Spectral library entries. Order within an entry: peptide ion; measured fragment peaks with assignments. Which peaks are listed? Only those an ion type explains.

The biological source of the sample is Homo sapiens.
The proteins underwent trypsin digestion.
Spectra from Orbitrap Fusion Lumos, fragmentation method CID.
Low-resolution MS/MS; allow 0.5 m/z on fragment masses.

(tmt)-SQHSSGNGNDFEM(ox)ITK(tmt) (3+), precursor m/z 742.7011
	376.3 / 28 <y1>
	377.3 / 5 <y1 13C>
	445.3 / 5 <b2>
	477.4 / 96 <y2>
	478.3 / 28 <y2 13C>
	492.9 / 5 <b8++>
	550.0 / 16 <b9++>
	554.3 / 4 <a3>
	582.4 / 12 <b3>
	583.4 / 4 <b3 13C>
	590.4 / 42 <y3>
	591.5 / 16 <y3 13C>
	607.6 / 77 <b10++>
	669.4 / 10 <b4>
	670.4 / 4 <b4 13C>
	681.2 / 47 <b11++>
	719.5 / 7 <y4-H2O>
	737.4 / 6 <y4>
	756.4 / 7 <b5>
	757.5 / 4 <b5 13C>
	813.4 / 4 <b6>
	819.3 / 100 <b13++>
	848.5 / 4 <y5-H2O>
	866.6 / 31 <y5>
	875.8 / 85 <b14++>
	925.9 / 6 <b15++>
	1013.6 / 12 <y6>
	1098.5 / 4 <b9>
	1128.7 / 5 <y7>
	1129.6 / 3 <y7 13C>
	1213.6 / 6 <b10>
P(correct): 0.99

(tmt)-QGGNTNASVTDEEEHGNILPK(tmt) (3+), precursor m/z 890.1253
	376.3 / 24 <y1>
	472.3 / 6 <b3>
	473.4 / 100 <y2>
	474.3 / 24 <y2 13C>
	504.5 / 18 <y7++>
	586.5 / 44 <y3>
	587.5 / 11 <y3 13C>
	687.4 / 5 <b5>
	698.2 / 15 <y10++>
	699.6 / 16 <y4>
	700.6 / 7 <y4 13C>
	801.5 / 7 <b6>
	813.7 / 17 <y5>
	814.5 / 8 <y5 13C>
	853.6 / 3 <y6-NH3>
	855.7 / 3 <y13++>
	870.6 / 42 <y6>
	871.7 / 22 <y6 13C>
	872.6 / 25 <b7>
	873.6 / 5 <b7 13C>
	900.4 / 12 <b15++>
	941.6 / 4 <b8-H2O>
	959.6 / 8 <b8>
	960.6 / 4 <b8 13C>
	985.8 / 60 <b17++>
	1007.7 / 10 <y7>
	1008.7 / 8 <y7 13C>
	1040.7 / 4 <b9-H2O>
	1041.9 / 24 <b18++ or y17++>
	1058.6 / 18 <b9>
	1059.6 / 11 <b9 13C>
	1089.8 / 11 <b19-H2O++>
	1098.5 / 18 <b19++>
	1136.8 / 4 <y8>
	1159.7 / 6 <b10>
	1160.7 / 4 <b10 13C>
	1265.7 / 4 <y9>
	1274.7 / 22 <b11>
	1275.7 / 16 <b11 13C>
	1403.8 / 7 <b12>
	1404.7 / 7 <b12 13C>
	1532.8 / 8 <b13>
	1644.8 / 4 <b14-NH3>
	1661.9 / 19 <b14>
P(correct): 0.99

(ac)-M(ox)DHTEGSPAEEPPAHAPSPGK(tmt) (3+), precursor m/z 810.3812
	442.2 / 3 <b3>
	530.4 / 11 <y3>
	531.4 / 3 <y3 13C>
	543.2 / 4 <b4>
	546.0 / 2 <y9++>
	594.6 / 100 <y10++>
	617.4 / 3 <y4>
	650.2 / 12 <y11-H2O++ or y11-NH3++>
	672.3 / 6 <b5>
	673.3 / 2 <b5 13C>
	709.4 / 8 <y19+++>
	714.5 / 69 <y5>
	715.5 / 30 <y5 13C>
	729.3 / 3 <b6>
	745.4 / 14 <b14-H2O++>
	785.5 / 17 <y6>
	786.5 / 8 <y6 13C>
	798.5 / 10 <y14-H2O++>
	816.4 / 2 <b7>
	823.2 / 23 <b15++>
	849.7 / 11 <b16-H2O++>
	858.8 / 53 <b16++>
	879.9 / 18 <y16++>
	922.6 / 3 <y7>
	994.9 / 14 <y18++>
	1113.5 / 7 <b10>
	1114.5 / 4 <b10 13C>
	1187.8 / 2 <y10>
	1224.5 / 4 <b11-H2O>
	1242.5 / 21 <b11>
	1507.6 / 2 <b14>
P(correct): 0.98

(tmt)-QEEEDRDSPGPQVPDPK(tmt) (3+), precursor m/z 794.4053
	376.3 / 3 <y1>
	473.4 / 57 <y2>
	487.3 / 2 <b2>
	566.3 / 11 <b7++>
	616.4 / 2 <b3>
	685.5 / 7 <y4>
	745.4 / 4 <b4>
	761.5 / 7 <y12++>
	784.5 / 1 <y5>
	799.5 / 5 <b12++>
	819.0 / 3 <y13++>
	849.0 / 15 <b13++>
	860.5 / 6 <b5>
	946.1 / 4 <b15-H2O++>
	955.1 / 100 <b15++>
	1049.6 / 3 <y8-NH3>
	1131.6 / 4 <b7>
	1218.6 / 1 <b8>
	1250.7 / 4 <y10>
	1908.9 / 1 <b15>
P(correct): 0.99

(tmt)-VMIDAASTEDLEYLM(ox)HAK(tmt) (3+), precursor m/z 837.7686
	329.3 / 23 <b1>
	376.4 / 61 <y1>
	447.3 / 88 <y2>
	573.5 / 24 <b3>
	584.4 / 91 <y3>
	631.8 / 25 <b10++>
	688.4 / 100 <b4 or b11++>
	731.4 / 77 <y4>
	759.5 / 47 <b5>
	830.5 / 51 <b6>
	912.7 / 63 <y14++>
	917.5 / 29 <b7>
	1007.7 / 38 <y6>
	1026.7 / 22 <y16++>
	1033.1 / 37 <b16++>
	1068.5 / 95 <b17++>
	1092.1 / 23 <y17++>
	1129.7 / 20 <b9-H2O>
	1136.7 / 25 <y7>
	1147.6 / 34 <b9>
	1262.7 / 73 <b10>
	1375.9 / 19 <b11>
	1504.9 / 70 <b12>
	1667.8 / 20 <b13>
P(correct): 0.99

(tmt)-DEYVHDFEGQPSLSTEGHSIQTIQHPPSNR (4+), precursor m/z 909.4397
	473.2 / 3 <y4>
	494.9 / 34 <b6++>
	568.3 / 15 <b7++>
	570.3 / 38 <y5>
	571.3 / 6 <y5 13C>
	633.0 / 43 <b8++>
	637.3 / 11 <b3>
	638.4 / 3 <b3 13C>
	661.5 / 21 <b9++>
	707.4 / 10 <y6>
	725.6 / 100 <b10++>
	729.7 / 21 <y20+++>
	736.4 / 22 <b4>
	737.5 / 5 <b4 13C>
	835.5 / 7 <y7>
	851.0 / 4 <y15++>
	873.6 / 8 <b5>
	874.5 / 4 <b5 13C>
	945.2 / 14 <y17++>
	988.6 / 5 <b6>
	1022.8 / 23 <b25+++>
	1084.9 / 12 <y20-H2O++ or y20-NH3++>
	1093.6 / 73 <y20++>
	1160.6 / 3 <y10-NH3>
	1186.5 / 42 <y22++>
	1251.0 / 13 <y23++>
	1264.7 / 3 <b8>
	1377.8 / 4 <y12>
	1382.1 / 10 <y25++>
	1449.7 / 10 <b10>
	1450.8 / 7 <b10 13C>
	1465.1 / 10 <b24++>
P(correct): 0.99